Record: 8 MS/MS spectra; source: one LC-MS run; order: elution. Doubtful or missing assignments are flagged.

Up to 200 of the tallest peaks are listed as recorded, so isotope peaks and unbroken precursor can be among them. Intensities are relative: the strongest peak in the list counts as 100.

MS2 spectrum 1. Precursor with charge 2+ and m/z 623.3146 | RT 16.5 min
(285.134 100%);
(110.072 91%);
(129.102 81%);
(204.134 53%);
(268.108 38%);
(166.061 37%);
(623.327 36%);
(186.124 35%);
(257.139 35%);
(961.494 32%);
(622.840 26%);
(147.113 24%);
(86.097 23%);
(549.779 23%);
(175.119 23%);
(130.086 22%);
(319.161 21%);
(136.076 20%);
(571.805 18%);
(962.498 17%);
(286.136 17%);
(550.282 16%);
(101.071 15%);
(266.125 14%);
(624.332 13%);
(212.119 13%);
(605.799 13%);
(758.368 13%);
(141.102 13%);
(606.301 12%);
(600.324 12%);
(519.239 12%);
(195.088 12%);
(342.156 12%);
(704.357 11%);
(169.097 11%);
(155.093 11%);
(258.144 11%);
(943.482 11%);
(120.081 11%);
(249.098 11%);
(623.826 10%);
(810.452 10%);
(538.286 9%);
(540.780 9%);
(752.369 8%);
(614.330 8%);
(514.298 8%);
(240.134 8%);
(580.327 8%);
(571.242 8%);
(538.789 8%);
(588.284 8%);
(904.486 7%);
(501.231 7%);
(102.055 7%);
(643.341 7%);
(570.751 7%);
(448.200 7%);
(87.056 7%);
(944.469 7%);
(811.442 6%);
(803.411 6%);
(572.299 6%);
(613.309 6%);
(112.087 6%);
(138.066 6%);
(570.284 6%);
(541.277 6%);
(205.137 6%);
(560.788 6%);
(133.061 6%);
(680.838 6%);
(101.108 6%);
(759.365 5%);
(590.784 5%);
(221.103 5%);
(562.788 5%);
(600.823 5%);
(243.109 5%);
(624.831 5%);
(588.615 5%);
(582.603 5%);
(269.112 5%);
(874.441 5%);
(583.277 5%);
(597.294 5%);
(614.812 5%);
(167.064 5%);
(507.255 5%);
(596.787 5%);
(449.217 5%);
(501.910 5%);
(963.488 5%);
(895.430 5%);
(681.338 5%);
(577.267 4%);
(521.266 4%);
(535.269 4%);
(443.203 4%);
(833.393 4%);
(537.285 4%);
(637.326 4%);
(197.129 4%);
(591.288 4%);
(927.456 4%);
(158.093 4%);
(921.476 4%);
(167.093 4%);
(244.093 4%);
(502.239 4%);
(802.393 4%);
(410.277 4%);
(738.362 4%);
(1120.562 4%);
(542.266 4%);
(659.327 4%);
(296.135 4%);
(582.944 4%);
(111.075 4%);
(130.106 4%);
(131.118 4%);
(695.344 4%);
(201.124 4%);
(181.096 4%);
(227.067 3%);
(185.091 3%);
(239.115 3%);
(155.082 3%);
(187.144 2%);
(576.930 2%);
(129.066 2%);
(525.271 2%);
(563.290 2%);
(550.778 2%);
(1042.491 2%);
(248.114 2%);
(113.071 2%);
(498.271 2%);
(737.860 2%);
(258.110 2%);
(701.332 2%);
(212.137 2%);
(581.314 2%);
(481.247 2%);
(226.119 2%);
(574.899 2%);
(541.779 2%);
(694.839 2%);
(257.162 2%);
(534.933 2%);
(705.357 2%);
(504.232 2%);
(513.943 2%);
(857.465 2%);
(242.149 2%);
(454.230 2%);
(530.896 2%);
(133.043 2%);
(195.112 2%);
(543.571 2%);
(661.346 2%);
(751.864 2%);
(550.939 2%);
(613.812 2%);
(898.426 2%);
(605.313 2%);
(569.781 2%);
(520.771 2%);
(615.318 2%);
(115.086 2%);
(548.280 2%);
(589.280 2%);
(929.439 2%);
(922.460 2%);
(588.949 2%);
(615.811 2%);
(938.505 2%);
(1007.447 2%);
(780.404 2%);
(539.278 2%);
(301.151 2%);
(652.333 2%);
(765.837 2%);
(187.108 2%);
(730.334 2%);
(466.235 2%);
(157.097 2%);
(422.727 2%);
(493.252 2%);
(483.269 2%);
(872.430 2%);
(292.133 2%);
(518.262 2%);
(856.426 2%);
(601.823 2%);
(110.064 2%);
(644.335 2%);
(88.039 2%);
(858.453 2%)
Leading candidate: FHGTVK[Carboxymethyl]AENGK
Match confidence: moderate
Alternatives: none close
Assigned peaks:
* 87.056 = immonium N
* 101.108 = immonium K
* 102.055 = immonium E
* 110.072 = immonium H
* 111.075 = immonium H M+1
* 120.081 = immonium F
* 129.102 = y1-H2O
* 130.086 = y1-NH3
* 130.106 = y1-H2O M+1
* 147.113 = y1
* 186.124 = y2-H2O
* 187.108 = y2-NH3
* 204.134 = y2
* 205.137 = y2 M+1
* 240.134 = int(GTV-H2O)
* 257.139 = a2
* 258.144 = int(GTV)
* 285.134 = b2
* 286.136 = b2 M+1
* 296.135 = int(HGT)
* 301.151 = y3-NH3
* 342.156 = b3
* 443.203 = b4
* 481.247 = y9^2
* 501.231 = y5-NH3
* 518.262 = y5
* 540.780 = y10-H2O^2
* 541.277 = y10-H2O^2 M+1
* 541.779 = y10-H2O^2 M+2
* 542.266 = b5
* 549.779 = y10^2
* 550.282 = y10^2 M+1
* 704.357 = y6
* 705.357 = y6 M+1
* 943.482 = y9-H2O
* 944.469 = y9-NH3
* 961.494 = y9
* 962.498 = y9 M+1
* 1042.491 = b9

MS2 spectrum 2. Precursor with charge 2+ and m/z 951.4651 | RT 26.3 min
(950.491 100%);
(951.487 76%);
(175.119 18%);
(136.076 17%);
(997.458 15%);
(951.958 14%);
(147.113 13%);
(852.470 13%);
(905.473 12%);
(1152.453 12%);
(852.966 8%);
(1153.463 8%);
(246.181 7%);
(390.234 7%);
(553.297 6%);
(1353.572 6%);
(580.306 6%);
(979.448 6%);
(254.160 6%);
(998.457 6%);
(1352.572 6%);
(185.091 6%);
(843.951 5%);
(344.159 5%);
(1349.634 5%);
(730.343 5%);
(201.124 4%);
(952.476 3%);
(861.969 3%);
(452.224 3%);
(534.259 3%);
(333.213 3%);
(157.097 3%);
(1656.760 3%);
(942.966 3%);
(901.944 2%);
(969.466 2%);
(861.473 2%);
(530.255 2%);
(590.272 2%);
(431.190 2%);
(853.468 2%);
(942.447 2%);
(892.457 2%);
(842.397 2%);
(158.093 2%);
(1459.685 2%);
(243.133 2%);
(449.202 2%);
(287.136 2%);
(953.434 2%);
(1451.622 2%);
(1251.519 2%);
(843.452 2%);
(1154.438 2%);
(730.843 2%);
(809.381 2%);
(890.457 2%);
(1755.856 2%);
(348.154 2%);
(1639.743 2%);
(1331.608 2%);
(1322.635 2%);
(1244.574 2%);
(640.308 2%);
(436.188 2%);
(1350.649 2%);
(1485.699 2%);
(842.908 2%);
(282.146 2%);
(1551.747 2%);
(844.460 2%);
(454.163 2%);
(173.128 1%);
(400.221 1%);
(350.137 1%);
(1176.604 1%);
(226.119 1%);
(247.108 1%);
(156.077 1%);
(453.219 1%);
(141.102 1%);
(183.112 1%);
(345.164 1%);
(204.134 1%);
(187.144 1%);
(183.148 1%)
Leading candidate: LSLEGDH[Carbamidomethyl]STPPSAYGSVK
Match confidence: moderate
Alternatives: none close
Assigned peaks:
* 136.076 = immonium Y
* 147.113 = y1
* 157.097 = int(PS-CO)
* 173.128 = a2
* 183.112 = b2-H2O
* 185.091 = int(PS)
* 201.124 = b2
* 243.133 = int(LE)
* 246.181 = y2
* 282.146 = int(PPS)
* 333.213 = y3
* 390.234 = y4
* 553.297 = y5
* 730.343 = y14^2
* 730.843 = y14^2 M+1
* 809.381 = b7
* 842.397 = y16-H2O^2
* 905.473 = y9
* 969.466 = a9
* 979.448 = b9-H2O
* 997.458 = b9
* 998.457 = b9 M+1
* 1349.634 = b13
* 1459.685 = y14
* 1656.760 = b16

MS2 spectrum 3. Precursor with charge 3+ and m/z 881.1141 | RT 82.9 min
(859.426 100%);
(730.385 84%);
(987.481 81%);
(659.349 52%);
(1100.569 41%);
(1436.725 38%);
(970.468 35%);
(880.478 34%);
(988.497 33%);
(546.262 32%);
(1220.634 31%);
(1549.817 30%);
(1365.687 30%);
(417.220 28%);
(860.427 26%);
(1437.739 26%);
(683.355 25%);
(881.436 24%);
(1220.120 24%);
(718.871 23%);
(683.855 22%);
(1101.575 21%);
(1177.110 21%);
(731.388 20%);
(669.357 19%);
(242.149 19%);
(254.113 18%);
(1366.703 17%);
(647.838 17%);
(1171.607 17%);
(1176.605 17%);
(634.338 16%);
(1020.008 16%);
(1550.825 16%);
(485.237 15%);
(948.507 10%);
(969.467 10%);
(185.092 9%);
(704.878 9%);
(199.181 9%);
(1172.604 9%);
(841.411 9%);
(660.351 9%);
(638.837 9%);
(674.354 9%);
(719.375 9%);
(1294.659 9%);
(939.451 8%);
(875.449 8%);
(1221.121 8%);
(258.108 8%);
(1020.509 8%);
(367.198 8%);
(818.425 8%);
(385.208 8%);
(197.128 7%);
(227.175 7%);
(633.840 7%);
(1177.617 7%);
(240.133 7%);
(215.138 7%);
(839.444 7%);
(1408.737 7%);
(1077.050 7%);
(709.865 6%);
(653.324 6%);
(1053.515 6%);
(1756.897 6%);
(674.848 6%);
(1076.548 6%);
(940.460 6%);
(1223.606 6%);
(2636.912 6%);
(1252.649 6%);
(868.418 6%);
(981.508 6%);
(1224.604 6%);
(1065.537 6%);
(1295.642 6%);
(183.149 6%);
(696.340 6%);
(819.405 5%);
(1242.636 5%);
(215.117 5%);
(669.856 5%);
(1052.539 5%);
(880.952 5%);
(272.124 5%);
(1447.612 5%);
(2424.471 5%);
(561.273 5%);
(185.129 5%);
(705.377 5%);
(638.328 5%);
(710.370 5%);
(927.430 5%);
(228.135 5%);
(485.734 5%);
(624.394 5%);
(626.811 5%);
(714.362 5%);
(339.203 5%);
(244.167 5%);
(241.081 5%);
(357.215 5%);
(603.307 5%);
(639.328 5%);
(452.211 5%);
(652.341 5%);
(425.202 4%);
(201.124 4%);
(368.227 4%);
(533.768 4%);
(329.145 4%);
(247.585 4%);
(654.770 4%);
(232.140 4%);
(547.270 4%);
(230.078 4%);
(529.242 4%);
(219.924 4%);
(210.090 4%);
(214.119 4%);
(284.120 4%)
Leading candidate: no confident match

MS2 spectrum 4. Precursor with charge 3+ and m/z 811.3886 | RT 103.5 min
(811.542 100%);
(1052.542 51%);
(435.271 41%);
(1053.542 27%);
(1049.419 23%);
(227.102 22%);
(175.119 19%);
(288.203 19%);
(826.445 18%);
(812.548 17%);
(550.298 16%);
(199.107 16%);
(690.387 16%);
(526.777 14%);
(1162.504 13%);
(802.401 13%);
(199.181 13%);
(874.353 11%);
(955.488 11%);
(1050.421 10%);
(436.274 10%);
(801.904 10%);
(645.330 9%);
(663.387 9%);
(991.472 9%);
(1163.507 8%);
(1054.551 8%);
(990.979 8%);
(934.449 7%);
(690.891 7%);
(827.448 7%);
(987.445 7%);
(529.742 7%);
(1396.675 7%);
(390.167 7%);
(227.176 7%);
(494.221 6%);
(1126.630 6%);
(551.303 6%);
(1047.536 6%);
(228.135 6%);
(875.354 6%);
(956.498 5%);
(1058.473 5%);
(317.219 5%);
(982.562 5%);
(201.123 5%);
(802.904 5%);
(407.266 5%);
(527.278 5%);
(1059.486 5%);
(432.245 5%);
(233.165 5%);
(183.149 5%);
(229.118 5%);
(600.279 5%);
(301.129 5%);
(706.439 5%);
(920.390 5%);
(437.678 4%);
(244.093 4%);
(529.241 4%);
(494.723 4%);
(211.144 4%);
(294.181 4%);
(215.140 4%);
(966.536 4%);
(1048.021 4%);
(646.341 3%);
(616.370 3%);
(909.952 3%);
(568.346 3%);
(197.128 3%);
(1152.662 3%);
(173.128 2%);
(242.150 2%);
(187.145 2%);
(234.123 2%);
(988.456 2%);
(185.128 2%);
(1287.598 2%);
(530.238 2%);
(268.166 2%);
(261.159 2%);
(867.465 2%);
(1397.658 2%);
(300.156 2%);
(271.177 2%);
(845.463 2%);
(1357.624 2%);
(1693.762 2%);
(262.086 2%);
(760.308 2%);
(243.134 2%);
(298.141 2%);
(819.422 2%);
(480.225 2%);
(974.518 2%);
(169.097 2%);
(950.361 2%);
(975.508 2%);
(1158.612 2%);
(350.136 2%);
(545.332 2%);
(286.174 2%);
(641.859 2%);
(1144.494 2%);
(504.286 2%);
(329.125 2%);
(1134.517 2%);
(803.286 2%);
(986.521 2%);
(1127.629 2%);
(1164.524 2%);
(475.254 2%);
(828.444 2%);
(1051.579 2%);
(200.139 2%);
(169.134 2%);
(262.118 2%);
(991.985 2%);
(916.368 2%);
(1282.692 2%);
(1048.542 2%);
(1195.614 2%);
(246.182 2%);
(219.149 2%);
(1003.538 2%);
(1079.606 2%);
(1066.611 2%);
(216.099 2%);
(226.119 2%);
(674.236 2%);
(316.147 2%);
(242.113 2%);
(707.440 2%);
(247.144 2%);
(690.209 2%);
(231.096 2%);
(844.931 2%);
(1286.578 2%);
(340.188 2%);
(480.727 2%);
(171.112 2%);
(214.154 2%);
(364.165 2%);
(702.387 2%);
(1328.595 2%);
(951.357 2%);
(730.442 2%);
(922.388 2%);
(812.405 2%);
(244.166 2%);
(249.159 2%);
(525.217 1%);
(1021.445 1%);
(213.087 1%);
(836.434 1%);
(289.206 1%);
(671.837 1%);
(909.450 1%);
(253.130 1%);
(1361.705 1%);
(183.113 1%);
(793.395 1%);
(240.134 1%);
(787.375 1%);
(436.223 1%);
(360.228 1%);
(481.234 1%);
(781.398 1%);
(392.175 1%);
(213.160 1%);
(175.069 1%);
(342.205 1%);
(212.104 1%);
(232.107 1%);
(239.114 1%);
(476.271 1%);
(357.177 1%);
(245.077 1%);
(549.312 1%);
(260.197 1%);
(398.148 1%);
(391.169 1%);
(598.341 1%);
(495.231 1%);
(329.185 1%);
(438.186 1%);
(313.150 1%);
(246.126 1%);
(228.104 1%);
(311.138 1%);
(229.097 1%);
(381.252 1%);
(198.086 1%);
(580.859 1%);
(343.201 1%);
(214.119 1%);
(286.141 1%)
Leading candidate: VFIM[Oxidation]DNC[Carbamidomethyl]EELIPEYLN[Deamidated]FIR
Match confidence: high
Alternatives: none close
Elemental formula: C110H166N24O34S2
Error: -0.0 ppm
Matched intensity: 29%
Assigned peaks:
* 175.119 = y1
* 219.149 = a2
* 247.144 = b2
* 271.177 = y2-NH3
* 288.203 = y2
* 289.206 = y2 M+1
* 340.188 = int(IPE)
* 360.228 = b3
* 390.167 = int(PEY)
* 391.169 = int(PEY) M+1
* 435.271 = y3
* 436.274 = y3 M+1
* 526.777 = y8^2
* 527.278 = y8^2 M+1
* 550.298 = y4
* 551.303 = y4 M+1
* 663.387 = y5
* 826.445 = y6
* 827.448 = y6 M+1
* 828.444 = y6 M+2
* 955.488 = y7
* 956.498 = y7 M+1
* 1052.542 = y8
* 1053.542 = y8 M+1
* 1054.551 = y8 M+2

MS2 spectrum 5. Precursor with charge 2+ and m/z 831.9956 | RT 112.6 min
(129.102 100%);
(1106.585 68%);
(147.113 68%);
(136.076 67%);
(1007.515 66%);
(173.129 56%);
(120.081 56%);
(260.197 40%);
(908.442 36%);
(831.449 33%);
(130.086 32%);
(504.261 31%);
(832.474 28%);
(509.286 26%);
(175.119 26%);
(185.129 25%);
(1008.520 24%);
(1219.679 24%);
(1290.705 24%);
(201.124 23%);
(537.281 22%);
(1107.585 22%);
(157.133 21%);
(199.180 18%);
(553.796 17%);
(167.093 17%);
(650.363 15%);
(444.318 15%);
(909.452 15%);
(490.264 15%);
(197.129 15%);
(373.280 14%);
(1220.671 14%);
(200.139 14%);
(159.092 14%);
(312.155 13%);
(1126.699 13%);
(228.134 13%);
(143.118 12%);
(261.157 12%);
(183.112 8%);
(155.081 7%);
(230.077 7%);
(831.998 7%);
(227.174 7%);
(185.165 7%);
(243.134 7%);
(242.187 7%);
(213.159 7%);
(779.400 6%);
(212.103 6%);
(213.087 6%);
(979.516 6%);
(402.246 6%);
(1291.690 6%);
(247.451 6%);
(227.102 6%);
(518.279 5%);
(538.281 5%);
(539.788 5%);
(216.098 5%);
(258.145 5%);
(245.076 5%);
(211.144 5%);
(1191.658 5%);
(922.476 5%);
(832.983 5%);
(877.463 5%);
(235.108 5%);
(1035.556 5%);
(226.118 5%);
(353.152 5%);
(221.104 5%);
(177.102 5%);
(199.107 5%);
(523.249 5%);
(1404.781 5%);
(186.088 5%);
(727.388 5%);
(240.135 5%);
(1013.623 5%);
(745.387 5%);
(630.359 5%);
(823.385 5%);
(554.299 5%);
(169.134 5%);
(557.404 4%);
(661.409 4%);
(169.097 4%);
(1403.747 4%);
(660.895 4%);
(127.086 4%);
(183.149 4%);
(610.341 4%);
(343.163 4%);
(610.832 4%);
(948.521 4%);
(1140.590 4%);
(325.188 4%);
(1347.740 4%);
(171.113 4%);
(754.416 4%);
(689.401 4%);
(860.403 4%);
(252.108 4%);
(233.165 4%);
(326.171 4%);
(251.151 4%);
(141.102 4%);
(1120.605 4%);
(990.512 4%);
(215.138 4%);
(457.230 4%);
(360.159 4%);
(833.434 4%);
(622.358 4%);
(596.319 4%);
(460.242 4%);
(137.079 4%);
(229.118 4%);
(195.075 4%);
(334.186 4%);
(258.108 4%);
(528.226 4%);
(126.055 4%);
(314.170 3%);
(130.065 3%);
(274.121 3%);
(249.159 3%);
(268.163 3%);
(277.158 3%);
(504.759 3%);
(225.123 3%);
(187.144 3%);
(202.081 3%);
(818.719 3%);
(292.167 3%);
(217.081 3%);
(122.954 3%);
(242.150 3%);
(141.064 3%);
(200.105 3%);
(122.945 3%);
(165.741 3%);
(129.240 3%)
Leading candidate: unidentified

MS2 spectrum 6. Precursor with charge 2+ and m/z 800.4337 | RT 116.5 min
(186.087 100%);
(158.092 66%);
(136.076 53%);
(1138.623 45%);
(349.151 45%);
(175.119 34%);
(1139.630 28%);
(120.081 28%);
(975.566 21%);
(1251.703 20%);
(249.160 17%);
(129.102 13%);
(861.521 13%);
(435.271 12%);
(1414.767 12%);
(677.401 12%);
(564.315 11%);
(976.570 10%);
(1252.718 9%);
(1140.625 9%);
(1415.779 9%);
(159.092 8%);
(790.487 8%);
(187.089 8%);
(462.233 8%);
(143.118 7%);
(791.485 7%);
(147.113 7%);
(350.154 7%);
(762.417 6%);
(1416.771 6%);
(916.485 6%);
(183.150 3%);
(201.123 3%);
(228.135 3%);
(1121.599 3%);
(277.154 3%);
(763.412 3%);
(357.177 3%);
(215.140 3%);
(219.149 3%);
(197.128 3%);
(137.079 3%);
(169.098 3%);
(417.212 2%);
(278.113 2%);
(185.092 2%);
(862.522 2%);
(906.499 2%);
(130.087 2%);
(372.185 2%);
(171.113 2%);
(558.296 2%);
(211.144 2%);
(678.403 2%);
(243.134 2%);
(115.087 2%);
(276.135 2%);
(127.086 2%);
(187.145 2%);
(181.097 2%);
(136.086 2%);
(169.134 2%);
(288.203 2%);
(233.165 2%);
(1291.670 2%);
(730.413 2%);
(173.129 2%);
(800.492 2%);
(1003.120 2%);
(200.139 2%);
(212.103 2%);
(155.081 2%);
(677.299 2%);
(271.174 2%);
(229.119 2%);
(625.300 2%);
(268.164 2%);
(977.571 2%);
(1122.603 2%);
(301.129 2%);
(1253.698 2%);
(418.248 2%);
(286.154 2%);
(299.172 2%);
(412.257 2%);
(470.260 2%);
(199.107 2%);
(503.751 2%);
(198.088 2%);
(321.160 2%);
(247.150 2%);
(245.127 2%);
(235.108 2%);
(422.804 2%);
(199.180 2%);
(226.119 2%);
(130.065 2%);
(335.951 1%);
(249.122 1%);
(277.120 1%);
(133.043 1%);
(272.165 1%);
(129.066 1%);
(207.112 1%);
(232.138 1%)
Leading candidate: [Carbamidomethyl]-GAYIYNALIEFIR
Match confidence: moderate
Alternatives: none close
Assigned peaks:
* 120.081 = immonium F
* 136.076 = immonium Y
* 137.079 = immonium Y M+1
* 158.092 = a2
* 175.119 = y1
* 186.087 = b2
* 187.089 = b2 M+1
* 207.112 = int(AY-CO)
* 215.140 = int(IE-CO)
* 235.108 = int(AY)
* 243.134 = int(IE)
* 249.122 = int(EF-CO)
* 249.160 = int(YI-CO)
* 271.174 = y2-NH3
* 277.120 = int(EF)
* 277.154 = int(YI)
* 278.113 = int(YN)
* 288.203 = y2
* 299.172 = int(NAL)
* 321.160 = a3
* 349.151 = b3
* 350.154 = b3 M+1
* 412.257 = int(NALI)
* 418.248 = y3-NH3
* 435.271 = y3
* 462.233 = b4
* 564.315 = y4
* 625.300 = b5
* 677.401 = y5
* 678.403 = y5 M+1
* 790.487 = y6
* 791.485 = y6 M+1
* 861.521 = y7
* 862.522 = y7 M+1
* 975.566 = y8
* 976.570 = y8 M+1
* 977.571 = y8 M+2
* 1121.599 = y9-NH3
* 1122.603 = y9-NH3 M+1
* 1138.623 = y9
* 1139.630 = y9 M+1
* 1140.625 = y9 M+2
* 1251.703 = y10
* 1414.767 = y11
* 1415.779 = y11 M+1
* 1416.771 = y11 M+2

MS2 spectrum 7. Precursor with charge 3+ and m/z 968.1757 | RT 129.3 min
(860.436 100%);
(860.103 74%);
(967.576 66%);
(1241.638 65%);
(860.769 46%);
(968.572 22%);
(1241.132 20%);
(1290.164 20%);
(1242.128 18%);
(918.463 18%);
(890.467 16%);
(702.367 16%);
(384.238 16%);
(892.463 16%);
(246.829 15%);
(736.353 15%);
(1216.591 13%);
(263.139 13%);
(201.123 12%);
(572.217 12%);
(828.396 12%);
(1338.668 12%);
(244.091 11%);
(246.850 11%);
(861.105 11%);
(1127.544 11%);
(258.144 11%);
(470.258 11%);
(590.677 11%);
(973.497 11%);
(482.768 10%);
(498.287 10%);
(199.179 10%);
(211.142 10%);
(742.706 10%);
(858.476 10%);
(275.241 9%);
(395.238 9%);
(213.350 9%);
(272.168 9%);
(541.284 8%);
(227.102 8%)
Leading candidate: LLPPPIC[Carbamidomethyl]FQGPFVQVDELMEIFRR selected as M+1
Match confidence: very low
Alternatives: LLPPPIC[Carbamidomethyl]FQGPFVQ[Deamidated]VDELMEIFRR - very low; LLPPPIC[Carbamidomethyl]FQ[Deamidated]GPFVQVDELMEIFRR - very low
Assigned peaks (best match):
* 199.179 = a2
* 482.768 = y7^2
* 860.103 = y21^3
* 860.436 = y21^3 M+1
* 860.769 = y21^3 M+2
* 861.105 = y21^3 M+3
* 918.463 = y15^2
* 973.497 = y16-H2O^2
* 1127.544 = y18-NH3^2
* 1241.132 = y20^2
* 1241.638 = y20^2 M+1

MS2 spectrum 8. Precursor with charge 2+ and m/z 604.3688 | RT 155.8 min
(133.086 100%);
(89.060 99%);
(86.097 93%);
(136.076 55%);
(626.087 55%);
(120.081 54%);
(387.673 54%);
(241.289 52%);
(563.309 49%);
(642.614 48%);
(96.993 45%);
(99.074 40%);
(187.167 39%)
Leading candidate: TSKFVLRISR selected as M+1
Match confidence: low
Alternatives: none close
Assigned peaks:
* 86.097 = immonium L/I
* 120.081 = immonium F
* 563.309 = b5

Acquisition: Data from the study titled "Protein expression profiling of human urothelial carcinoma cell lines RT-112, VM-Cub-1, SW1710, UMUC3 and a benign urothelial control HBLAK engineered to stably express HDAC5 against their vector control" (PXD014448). The sample comes from Homo sapiens. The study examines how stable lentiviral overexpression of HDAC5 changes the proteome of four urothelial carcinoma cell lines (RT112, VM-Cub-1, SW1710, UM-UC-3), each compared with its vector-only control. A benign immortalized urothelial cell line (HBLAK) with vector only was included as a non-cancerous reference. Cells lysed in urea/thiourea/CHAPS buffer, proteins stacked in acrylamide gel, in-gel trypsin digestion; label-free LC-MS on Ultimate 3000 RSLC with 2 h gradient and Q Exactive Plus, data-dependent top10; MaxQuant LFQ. Sample details: strain: UM-UC-3; material: cultured cells; genotype: HDAC5 overexpression (lentiviral); health: urothelial carcinoma; medium: DMEM GlutaMAX with 10% fetal calf serum. For digestion, trypsin was used. Fragmentation technique: HCD.